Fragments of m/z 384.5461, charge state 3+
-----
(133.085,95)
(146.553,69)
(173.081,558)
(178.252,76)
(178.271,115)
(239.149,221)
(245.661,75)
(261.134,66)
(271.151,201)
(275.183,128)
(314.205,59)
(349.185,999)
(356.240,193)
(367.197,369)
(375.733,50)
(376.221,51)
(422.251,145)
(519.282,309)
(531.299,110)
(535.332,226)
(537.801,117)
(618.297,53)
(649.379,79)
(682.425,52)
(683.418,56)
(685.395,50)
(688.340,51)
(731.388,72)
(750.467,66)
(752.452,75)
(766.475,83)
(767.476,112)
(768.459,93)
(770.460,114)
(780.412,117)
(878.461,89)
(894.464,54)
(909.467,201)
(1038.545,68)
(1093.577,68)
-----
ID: TRFLNMEKL
Confidence in the match: 99%
PTMs: none
Calculated mass: 1150.6169 Da
Matched intensity: 25%
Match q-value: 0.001
Residues the ladder does not order: T1-R2
Interpreted peaks:
ion	m/z
y7	894.464
z5	618.297
z6	731.388
z7	878.461
c2	275.183
c3	422.251
c4	535.332
c5	649.379
c6	780.412
c7	909.467
c8(2+)	519.282

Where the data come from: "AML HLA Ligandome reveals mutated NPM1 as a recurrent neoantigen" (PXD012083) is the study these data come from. The sample originates from Homo sapiens. Experimental condition: clinical group: acute myeloid leukemia; extract: HLA-bound peptides (immunoprecipitation). No protease was used to prepare these peptides. Fragmentation was done with EThcD.